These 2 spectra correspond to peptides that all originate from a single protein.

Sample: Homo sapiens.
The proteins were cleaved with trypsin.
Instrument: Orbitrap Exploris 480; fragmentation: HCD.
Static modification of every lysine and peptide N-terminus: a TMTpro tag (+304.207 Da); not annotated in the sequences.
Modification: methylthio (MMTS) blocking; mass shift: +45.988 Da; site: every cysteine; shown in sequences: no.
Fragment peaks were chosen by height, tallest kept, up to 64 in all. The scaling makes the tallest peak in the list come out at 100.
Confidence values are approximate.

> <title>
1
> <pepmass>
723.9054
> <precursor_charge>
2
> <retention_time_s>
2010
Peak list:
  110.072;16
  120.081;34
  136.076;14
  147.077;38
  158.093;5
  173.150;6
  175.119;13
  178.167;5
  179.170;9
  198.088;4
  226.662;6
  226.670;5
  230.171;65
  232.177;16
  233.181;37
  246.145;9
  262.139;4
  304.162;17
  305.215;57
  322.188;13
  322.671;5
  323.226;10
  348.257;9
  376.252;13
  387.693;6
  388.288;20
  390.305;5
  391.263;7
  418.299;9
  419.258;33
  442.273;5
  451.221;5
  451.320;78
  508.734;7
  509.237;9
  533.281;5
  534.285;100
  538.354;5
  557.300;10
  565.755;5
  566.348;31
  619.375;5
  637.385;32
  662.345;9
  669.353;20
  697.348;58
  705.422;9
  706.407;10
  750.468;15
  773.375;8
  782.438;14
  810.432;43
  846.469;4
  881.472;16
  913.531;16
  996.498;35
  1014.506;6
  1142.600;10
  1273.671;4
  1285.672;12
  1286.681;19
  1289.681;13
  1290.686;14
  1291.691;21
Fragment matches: 451.320 is y1, 566.348 is y2, 637.385 is y3, 750.468 is y4, 913.531 is y5, 419.258 is b1, 534.285 is b2, 697.348 is b3, 810.432 is b4, 881.472 is b5, 996.498 is b6, 619.375 is y3-H2O, 391.263 is a1, 669.353 is a3, 782.438 is a4, 136.076 is imm(Y), 305.215 is whole tag
ID: NDYLADK
Est. probability: 0.99

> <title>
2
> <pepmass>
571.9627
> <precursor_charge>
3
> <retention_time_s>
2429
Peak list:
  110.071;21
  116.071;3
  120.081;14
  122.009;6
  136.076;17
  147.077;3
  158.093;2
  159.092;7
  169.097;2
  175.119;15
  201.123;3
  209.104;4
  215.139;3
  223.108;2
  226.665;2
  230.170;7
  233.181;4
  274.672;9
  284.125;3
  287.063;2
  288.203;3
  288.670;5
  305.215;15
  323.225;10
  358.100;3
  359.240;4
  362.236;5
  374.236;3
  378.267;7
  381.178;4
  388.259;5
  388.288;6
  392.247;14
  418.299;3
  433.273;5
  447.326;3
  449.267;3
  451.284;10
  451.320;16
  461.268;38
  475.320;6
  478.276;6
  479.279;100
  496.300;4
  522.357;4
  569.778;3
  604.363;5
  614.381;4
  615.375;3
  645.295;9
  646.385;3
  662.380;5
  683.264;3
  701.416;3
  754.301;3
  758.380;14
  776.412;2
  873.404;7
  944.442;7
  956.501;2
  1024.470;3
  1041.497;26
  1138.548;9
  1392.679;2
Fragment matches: 175.119 is y1, 288.203 is y2, 359.240 is y3, 496.300 is y4, 645.295 is y5, 758.380 is y6, 873.404 is y7, 944.442 is y8, 1041.497 is y9, 1138.548 is y10, 569.778 is y10^2, 392.247 is b1, 479.279 is b2, 956.501 is b7, 158.093 is y1-NH3, 1024.470 is y9-NH3, 461.268 is b2-H2O, 451.284 is a2, 169.097 is int(PA), 209.104 is int(HA), 284.125 is int(PAD), 287.063 is int(CH), 358.100 is int(CHA), 381.178 is int(PPAD), 683.264 is int(PADLCH), 110.071 is imm(H), 305.215 is whole tag
ID: SSPPPADLCHALR
Est. probability: 0.99

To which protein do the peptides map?
Elongation factor 1-beta (EEF1B2, P24534).

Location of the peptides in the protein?
NDYLADK (16-22), SSPPPADLCHALR (42-54).

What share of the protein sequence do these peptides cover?
Of the 225 residues in the protein, the peptides cover 20, or 9%.